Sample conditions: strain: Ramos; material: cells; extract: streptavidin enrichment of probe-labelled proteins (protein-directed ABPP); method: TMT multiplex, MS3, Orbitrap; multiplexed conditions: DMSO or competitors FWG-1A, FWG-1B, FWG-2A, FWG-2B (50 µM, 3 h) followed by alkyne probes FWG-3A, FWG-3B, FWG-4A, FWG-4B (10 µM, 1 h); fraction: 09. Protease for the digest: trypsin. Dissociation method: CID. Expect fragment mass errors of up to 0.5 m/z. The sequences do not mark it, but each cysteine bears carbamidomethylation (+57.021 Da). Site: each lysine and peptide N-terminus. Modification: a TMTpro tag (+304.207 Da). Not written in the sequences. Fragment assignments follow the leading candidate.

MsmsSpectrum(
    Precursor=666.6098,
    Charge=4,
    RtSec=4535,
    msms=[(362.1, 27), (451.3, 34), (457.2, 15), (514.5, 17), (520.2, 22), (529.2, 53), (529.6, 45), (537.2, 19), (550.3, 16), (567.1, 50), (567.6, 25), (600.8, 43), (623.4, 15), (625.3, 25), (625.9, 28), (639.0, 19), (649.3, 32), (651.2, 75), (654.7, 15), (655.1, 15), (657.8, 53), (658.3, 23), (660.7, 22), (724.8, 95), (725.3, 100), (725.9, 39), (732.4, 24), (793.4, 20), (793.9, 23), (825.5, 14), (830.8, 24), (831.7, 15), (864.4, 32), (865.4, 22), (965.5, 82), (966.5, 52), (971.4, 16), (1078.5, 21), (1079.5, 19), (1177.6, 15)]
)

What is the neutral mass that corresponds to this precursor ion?
2662.410 Da = 4 × (m/z − 1.00728).

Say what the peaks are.
362.1 (b(3)^2), 529.2 (b(12)^3), 550.3 (y(4)), 567.1 (b(13)^3), 600.8 (b(14)^3), 625.3 (b(9)^2), 639.0 (b(15)^3), 649.3 (y(5)), 660.7 (b(10)^2), 725.3 (b(11)^2), 793.9 (b(12)^2), 864.4 (y(7)), 865.4 (y(7) 13C), 965.5 (y(8)), 966.5 (y(8) 13C), 971.4 (y(18)^2), 1078.5 (y(9))

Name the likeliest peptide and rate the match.
* FRDPSSVGVAQHLTNTVFIDR, confident

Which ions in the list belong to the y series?
y4, y5, y7, y8, y9 and y18.